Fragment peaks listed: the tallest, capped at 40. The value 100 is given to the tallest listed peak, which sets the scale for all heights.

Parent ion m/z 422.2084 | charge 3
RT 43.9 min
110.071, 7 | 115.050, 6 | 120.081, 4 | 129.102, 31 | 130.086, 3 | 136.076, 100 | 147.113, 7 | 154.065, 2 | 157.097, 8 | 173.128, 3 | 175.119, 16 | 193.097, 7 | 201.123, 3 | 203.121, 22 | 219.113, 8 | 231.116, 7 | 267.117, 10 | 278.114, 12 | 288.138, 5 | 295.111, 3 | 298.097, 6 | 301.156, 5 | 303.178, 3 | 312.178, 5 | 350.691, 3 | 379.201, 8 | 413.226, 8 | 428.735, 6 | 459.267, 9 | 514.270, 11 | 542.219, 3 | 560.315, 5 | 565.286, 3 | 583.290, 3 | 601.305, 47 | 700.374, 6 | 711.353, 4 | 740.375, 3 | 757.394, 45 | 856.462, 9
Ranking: {"GGYMVGVSTTHR": "99%"}
PTMs: none | Elemental formula: C53H85N17O17S | Monoisotopic mass: 1263.6030 Da | Mass error: +0.3 ppm | Intensity explained: 85% | Backbone bonds with an ion: 10 of 11 | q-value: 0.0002 | Precursor neutral mass: 1263.603 Da | Residues the ladder does not order: none
What each peak is: 175.119 = y1 +R | 312.178 = y2 +H | 413.226 = y3 +T | 514.270 = y4 +T | 601.305 = y5 +S | 301.156 = y5(2+) | 700.374 = y6 +V | 350.691 = y6(2+) | 757.394 = y7 +G | 379.201 = y7(2+) | 856.462 = y8 +V | 428.735 = y8(2+) | 115.050 = b2 +GG | 278.114 = b3 +Y | 583.290 = y5-H2O | 740.375 = y7-NH3 | 129.102 = int. VG-CO | 157.097 = int. VG | 203.121 = int. MV-CO | 231.116 = int. MV | 267.117 = int. YM-CO | 288.138 = int. MVG | 295.111 = int. YM | 110.071 = imm H | 136.076 = imm Y

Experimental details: Enzymatic digestion was performed using trypsin. For these measurements the instrument was Orbitrap Exploris 480 and fragmentation was done by HCD.